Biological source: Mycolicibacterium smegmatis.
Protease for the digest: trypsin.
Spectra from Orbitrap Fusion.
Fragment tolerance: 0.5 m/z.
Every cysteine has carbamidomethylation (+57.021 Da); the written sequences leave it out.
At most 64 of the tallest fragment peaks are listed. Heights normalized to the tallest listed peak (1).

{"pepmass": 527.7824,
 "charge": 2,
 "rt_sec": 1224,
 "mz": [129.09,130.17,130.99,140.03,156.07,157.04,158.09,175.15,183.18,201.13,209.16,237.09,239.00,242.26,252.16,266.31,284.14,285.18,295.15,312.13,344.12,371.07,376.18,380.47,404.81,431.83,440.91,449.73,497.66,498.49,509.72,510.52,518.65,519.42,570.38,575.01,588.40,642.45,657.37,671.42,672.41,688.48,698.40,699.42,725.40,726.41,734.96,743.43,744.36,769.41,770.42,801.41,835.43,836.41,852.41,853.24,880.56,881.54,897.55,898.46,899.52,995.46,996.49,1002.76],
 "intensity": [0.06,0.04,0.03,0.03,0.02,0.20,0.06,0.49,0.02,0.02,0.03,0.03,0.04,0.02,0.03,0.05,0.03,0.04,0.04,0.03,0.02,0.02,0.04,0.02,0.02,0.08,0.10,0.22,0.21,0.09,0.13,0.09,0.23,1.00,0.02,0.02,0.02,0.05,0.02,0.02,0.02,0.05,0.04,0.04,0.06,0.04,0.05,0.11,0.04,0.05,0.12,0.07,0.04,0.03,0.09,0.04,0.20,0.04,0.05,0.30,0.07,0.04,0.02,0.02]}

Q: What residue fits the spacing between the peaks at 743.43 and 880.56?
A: The interval measures 137.13 and matches histidine (H), residue mass 137.06.

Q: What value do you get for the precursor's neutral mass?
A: The value is 1053.550 Da, the product of (m/z − 1.00728) and 2.

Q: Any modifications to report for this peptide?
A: The answer is no.

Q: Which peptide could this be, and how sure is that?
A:
1. RPGSMLTHR | 0.99

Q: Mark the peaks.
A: 129.09 (a1), 157.04 (y1-H2O), 175.15 (y1), 237.09 (b2-NH3), 295.15 (y2-NH3), 312.13 (y2), 440.91 (b8++ or y8-H2O++), 449.73 (y8++), 518.65 (prec-H2O++), 642.45 (b6), 657.37 (y5), 725.40 (b7-H2O), 743.43 (b7), 801.41 (y7), 852.41 (a8), 880.56 (b8), 898.46 (y8), 899.52 (y8 iso1)

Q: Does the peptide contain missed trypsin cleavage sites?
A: Missed cleavages: none.

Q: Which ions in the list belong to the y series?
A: y1, y2, y5, y7 and y8.

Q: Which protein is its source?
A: Metal-binding protein, possibly nucleic-acid binding protein (MSMEG_2417, A0QV19), residues 27 to 35.